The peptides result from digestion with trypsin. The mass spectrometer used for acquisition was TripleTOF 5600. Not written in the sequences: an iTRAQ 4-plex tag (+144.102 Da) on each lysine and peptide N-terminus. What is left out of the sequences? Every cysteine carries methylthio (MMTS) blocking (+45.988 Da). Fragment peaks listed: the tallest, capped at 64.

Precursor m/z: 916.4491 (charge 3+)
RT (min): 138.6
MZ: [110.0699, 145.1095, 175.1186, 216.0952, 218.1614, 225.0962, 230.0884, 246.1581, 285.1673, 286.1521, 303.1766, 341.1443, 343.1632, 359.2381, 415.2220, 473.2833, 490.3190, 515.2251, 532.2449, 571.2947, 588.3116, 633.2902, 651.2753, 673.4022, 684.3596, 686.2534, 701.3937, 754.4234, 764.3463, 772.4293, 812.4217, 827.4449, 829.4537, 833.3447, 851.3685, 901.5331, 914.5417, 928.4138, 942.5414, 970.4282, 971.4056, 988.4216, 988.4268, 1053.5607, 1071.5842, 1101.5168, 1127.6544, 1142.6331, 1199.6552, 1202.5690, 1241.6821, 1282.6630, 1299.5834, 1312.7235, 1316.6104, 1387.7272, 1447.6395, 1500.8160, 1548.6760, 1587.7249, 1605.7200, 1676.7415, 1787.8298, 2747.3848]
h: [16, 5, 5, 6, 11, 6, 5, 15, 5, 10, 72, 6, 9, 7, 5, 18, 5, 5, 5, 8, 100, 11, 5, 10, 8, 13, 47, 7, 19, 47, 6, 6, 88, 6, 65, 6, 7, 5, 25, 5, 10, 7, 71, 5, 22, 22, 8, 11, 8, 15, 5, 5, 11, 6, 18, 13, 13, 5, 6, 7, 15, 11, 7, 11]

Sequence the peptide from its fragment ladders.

The precursor sits at m/z 916.4491 with charge 3+, so the neutral mass is 2746.325 Da.

y fragments, read from the C-terminus, starting with one water and one proton (19.018):
y1 175.1186: +156.1008 = R
y2 303.1766: +128.0580 = Q
y4 532.2449: +229.0683 = a gap, perhaps D + N
y5 633.2902: +101.0453 = T
y6 764.3463: +131.0561 = M
y7 851.3685: +87.0222 = S
y8 988.4268: +137.0583 = H
y9 1101.5168: +113.0900 = L/I
y10 1202.5690: +101.0522 = T
y11 1316.6104: +114.0414 = N
y12 1447.6395: +131.0291 = M
y13 1548.6760: +101.0365 = T
y? 1676.7415: +128.0655 = a gap, perhaps Q, or A + G
MH+ exceeds the last y ion by 1070.59, corresponding to a gap of unknown composition

From the N-terminus, the b series, with one proton (1.007) as its origin:
b1 246.1581: +245.1508 = T with the terminal +144.10
b2 359.2381: +113.0800 = L/I
b3 473.2833: +114.0452 = N
b4 588.3116: +115.0283 = D
b5 701.3937: +113.0821 = L/I
b6 772.4293: +71.0356 = A
b7 829.4537: +57.0244 = G
b8 942.5414: +113.0877 = L/I
b9 1071.5842: +129.0428 = E
b10 1142.6331: +71.0489 = A
b11 1199.6552: +57.0221 = G

From these steps alone: TLNDLAGLEAGTMNTLHSMT[229.0683 Da]QR. I and L are not distinguished.

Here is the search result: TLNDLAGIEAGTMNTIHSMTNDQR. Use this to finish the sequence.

229.0683: ND, 229.070 by calculation
Peptide mass: 2746.314 Da (calculated).

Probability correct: 99%
Fragment annotation: 175.1186 y1; 303.1766 y2; 532.2449 y4; 633.2902 y5; 764.3463 y6; 851.3685 y7; 988.4268 y8; 1101.5168 y9; 1202.5690 y10; 1316.6104 y11; 1447.6395 y12; 1548.6760 y13; 1605.7200 y14; 1676.7415 y15; 246.1581 b1; 359.2381 b2; 473.2833 b3; 588.3116 b4; 701.3937 b5; 772.4293 b6; 829.4537 b7; 942.5414 b8; 1071.5842 b9; 1142.6331 b10; 1199.6552 b11; 285.1673 y2-H2O; 286.1521 y2-NH3; 515.2251 y4-NH3; 833.3447 y7-H2O; 970.4282 y8-H2O; 971.4056 y8-NH3; 1299.5834 y11-NH3; 1587.7249 y14-H2O; 571.2947 b4-NH3; 684.3596 b5-NH3; 754.4234 b6-H2O; 812.4217 b7-NH3; 1053.5607 b9-H2O; 1282.6630 b12-H2O; 218.1614 a1; 673.4022 a5; 914.5417 a8; 225.0962 internal HS; 343.1632 internal LND; 110.0699 imm. H; 145.1095 cleaved tag